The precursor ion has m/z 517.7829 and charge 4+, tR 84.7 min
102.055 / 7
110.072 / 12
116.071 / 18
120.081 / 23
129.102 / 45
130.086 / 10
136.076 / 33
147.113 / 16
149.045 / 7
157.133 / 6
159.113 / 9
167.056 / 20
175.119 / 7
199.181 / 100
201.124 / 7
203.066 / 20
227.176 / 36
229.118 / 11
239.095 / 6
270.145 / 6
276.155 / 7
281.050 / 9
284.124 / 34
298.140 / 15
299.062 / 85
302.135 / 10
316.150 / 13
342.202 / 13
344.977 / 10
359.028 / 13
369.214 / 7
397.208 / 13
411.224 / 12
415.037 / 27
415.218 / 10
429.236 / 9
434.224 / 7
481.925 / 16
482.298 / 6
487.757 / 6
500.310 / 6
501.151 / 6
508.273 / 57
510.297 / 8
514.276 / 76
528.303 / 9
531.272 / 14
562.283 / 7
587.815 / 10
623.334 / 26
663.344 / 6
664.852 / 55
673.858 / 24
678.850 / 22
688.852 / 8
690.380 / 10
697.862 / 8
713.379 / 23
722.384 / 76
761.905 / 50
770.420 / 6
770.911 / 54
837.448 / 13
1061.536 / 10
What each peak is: 102.055: immonium E | 110.072: immonium H | 120.081: immonium F | 129.102: y1-H2O | 130.086: y1-NH3 | 147.113: y1 | 199.181: a2 | 201.124: int IS | 203.066: int DS | 227.176: b2 | 229.118: int LD | 270.145: int PTA | 276.155: y2 | 284.124: int DSV-H2O | 298.140: int LDS-H2O | 302.135: int DSV | 316.150: int LDS | 342.202: b3 | 411.224: b4-H2O | 415.218: int LDSV | 429.236: b4 | 434.224: y4 | 481.925: y13+++ | 487.757: y8++ | 500.310: a5 | 510.297: b5-H2O | 514.276: y14+++ | 528.303: b5 | 531.272: y9++ | 562.283: y5 | 587.815: y10++ | 623.334: y11++ | 664.852: y12-H2O++ | 673.858: y12++ | 690.380: y6 | 713.379: y13-H2O++ | 722.384: y13++ | 761.905: y14-H2O++ | 770.911: y14++ | 837.448: y7 | 1061.536: y9
Ranked matches:
#1 LLDSVPPTAISHFKQSAEK | confident
Mods: none | Formula: C93H150N24O29 | Error: +1.2 ppm | Bond coverage: 16 of 18 | Species: Homo sapiens | Residues whose order the peaks leave open: S16-A17

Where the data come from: Organism of origin: Homo sapiens. Experimental condition: strain: K562; material: nuclear fraction; extract: total protein; method: nanoLC-MS/MS Q Exactive Plus, data-dependent. Proteins were digested with trypsin. For these spectra the fragmentation method was HCD.